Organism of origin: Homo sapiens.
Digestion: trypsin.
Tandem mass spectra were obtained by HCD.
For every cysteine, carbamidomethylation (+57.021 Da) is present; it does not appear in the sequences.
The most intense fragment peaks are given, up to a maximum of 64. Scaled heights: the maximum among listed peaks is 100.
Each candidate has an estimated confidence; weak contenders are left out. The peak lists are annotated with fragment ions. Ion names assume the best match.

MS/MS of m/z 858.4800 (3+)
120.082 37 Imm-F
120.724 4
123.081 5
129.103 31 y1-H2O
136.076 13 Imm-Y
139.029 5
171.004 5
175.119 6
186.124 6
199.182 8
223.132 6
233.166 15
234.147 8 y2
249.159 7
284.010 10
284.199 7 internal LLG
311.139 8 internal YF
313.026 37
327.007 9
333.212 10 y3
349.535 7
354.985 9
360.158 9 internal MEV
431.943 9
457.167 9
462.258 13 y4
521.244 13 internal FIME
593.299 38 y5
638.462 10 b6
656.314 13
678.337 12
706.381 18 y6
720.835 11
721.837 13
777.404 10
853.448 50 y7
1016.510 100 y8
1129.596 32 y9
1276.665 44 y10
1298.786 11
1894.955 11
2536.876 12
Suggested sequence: IKLLGILMMANVFIYFIMEVSK
ID confidence: 0.90
Modified residues: none
Share of listed intensity explained: 64%
Cleavages seen: 10 of 21
From protein: N-acetyllactosaminide beta-1,3-N-acetylglucosaminyltransferase 2 (B3GNT2, Q9NY97)
Taxon: Homo sapiens